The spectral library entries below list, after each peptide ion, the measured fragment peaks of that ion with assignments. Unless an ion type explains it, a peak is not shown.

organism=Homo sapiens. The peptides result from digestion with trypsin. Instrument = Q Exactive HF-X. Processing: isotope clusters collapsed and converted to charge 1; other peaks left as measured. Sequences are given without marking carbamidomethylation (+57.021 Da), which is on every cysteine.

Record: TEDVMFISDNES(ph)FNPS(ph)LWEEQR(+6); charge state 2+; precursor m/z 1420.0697
215.104|1(DV internal) 231.097|3(b2+) 233.166|2(FI-CO internal) 261.160|2(FI internal) 279.117|2(MF internal)
309.198|10(y2+) 344.146|2(EDV internal) 346.123|14(b3+) 417.199|4(a4+) 420.231|1(y3-H2O+)
427.183|3(b4-H2O+) 438.241|11(y3+) 445.193|9(b4+) 549.265|3(y4-H2O+) 558.220|5(b5-H2O+)
567.284|15(y4+) 576.239|7(b5+) 705.285|6(b6-H2O+) 723.300|7(b6+) 735.346|2(y5-H2O+)
753.362|25(y5+) 818.382|4(b7-H2O+) 836.386|5(b7+) 866.444|9(y6+) 923.418|2(b8+)
935.472|3(y7-H3PO4+) 1032.522|100(y8-H3PO4+) 1038.443|2(b9+) 1130.501|17(y8+) 1146.565|12(y9-H3PO4+)
1152.504|2(b10+) 1244.540|4(y9+) 1293.631|7(y10-H3PO4+) 1460.631|7(y11-H3PO4+) 1558.611|2(y11+)
1589.689|2(y12-H3PO4+) 1611.662|2(b14-H3PO4+) 1703.714|4(y13-H3PO4+) 1801.689|2(y13+) 1818.766|4(y14-H3PO4+)
1905.788|14(y15-H3PO4+) 2018.864|8(y16-H3PO4+) 2165.931|5(y17-H3PO4+)
How sure: 0.99